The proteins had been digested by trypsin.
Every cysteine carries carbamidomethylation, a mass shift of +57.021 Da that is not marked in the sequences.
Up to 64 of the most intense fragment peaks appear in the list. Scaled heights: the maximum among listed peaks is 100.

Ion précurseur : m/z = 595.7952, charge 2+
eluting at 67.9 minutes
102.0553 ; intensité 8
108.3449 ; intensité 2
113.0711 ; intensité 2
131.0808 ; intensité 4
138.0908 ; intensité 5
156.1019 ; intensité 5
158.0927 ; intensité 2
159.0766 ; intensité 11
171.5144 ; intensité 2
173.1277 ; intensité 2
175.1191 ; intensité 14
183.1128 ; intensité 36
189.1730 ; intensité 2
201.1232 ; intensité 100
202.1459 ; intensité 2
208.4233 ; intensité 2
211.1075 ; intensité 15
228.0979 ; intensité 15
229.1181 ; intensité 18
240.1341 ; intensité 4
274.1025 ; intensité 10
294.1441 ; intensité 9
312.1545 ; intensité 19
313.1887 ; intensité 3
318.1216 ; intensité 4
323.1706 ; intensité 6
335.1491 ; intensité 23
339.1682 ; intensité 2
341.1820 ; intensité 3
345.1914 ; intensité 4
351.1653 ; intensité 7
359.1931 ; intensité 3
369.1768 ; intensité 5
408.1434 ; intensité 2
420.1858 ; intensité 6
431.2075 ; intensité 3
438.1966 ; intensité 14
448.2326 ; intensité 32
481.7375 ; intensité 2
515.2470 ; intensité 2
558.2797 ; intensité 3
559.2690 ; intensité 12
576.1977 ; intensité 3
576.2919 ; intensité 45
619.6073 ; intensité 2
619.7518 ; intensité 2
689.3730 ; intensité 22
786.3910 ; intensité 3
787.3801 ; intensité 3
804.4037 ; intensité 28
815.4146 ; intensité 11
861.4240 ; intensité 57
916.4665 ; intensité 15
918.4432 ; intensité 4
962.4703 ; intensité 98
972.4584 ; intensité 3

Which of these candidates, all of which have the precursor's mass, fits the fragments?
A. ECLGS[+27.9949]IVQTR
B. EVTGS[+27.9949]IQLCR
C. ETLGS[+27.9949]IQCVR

EVTGS[+27.9949]IQLCR, choice B.

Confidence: good
Annotation:
ion	m/z
a2	201.1232
y8	962.4703
y7	861.4240
y4	576.2919
y3	448.2326
y6	804.4037
y2	335.1491
y5	689.3730
b3-H2O	312.1545
b2	229.1181
b2-H2O	211.1075
y1	175.1191
y4-NH3	559.2690
internal TG	159.0766
internal TGS[+27.9949]	274.1025
a1	102.0553
b4-H2O	369.1768
y5++	345.1914
y2-NH3	318.1216
internal TG-CO	131.0808
y6-H2O	786.3910
y4-H2O	558.2797
y6-NH3	787.3801
y8++	481.7375
y1-NH3	158.0927